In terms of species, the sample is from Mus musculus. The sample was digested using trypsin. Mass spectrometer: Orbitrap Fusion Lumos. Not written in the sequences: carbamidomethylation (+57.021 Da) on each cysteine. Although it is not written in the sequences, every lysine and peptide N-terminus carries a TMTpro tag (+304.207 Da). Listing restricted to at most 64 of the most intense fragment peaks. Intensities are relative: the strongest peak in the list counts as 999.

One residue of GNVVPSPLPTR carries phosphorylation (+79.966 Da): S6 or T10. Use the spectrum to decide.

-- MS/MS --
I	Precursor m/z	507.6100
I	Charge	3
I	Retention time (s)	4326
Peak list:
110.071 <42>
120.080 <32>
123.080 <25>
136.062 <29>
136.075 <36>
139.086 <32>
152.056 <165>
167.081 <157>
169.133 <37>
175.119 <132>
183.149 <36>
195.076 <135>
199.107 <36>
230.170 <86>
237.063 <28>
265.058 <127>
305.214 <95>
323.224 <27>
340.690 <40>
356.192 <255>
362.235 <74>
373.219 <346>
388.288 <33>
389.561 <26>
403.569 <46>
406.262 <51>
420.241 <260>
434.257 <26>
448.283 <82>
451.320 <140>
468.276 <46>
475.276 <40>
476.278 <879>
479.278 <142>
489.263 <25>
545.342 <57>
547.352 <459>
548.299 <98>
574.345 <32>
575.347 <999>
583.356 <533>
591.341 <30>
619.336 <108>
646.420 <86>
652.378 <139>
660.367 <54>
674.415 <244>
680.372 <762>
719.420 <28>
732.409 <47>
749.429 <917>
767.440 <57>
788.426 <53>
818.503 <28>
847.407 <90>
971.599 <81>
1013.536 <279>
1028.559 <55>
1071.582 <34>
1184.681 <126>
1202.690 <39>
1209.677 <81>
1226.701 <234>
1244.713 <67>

Putting the modification on S6 matches y3 at 373.219 and y5 at 583.356; putting it on T10 does not. The residue carrying it is S6: GNVVPS[Phospho]PLPTR.

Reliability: 0.99
What each peak is: y1 at 175.119; y3 at 373.219; y5 at 583.356; y7 at 847.407; b1 at 362.235; b2 at 476.278; b3 at 575.347; b4 at 674.415; y3-NH3 at 356.192; y6-H3PO4 at 652.378; y7-H3PO4 at 749.429; a2 at 448.283; a3 at 547.352; a4 at 646.420; PT internal at 199.107; PS[Phospho]-CO internal at 237.063; PS[Phospho] internal at 265.058; intact tag at 305.214